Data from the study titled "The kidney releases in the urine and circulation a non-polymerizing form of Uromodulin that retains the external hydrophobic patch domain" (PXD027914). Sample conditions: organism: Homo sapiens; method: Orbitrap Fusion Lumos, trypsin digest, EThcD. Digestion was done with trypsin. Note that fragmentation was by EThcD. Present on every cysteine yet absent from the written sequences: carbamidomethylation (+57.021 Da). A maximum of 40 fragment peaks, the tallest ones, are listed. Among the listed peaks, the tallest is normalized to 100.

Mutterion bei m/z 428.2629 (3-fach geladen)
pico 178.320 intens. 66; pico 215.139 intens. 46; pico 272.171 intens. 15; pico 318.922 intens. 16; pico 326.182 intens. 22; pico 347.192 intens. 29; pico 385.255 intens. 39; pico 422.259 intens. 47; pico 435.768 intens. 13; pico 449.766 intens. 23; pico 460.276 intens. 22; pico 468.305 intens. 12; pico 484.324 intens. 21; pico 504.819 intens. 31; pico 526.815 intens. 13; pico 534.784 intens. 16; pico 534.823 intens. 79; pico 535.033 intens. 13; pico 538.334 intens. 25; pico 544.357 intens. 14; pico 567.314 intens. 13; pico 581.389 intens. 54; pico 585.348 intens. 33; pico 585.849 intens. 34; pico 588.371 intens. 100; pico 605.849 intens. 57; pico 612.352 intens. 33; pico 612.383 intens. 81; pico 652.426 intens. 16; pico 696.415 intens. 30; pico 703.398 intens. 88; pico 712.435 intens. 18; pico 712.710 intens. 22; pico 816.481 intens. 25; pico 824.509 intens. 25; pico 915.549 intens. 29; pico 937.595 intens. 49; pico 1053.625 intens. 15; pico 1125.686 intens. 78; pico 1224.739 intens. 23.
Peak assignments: 588.37 [c5], 703.40 [c6], 534.82 [y9^2], 1125.69 [c10], 581.39 [z5], 937.60 [z8], 422.26 [precursor-H2O^3], 215.14 [b2], 385.26 [y3], 585.85 [y10^2+i], 585.35 [y10^2], 696.42 [z6], 347.19 [c3], 915.55 [c8], 824.51 [z7], 816.48 [c7], 449.77 [b8^2], 460.28 [c4], 484.32 [y4], 712.44 [y6], 272.17 [y2], 1053.63 [z9+H], 526.82 [z9^2], 468.31 [z4]
Best candidate: LTDLKDLVLPR (confidence 99%)
Calculated mass: 1281.7656 Da
Mass error: +1.0 ppm
Share of listed intensity explained: 67%
Backbone bonds with an ion: 10 of 10
Neutral mass: 1281.767 Da
Order not shown by the fragments: none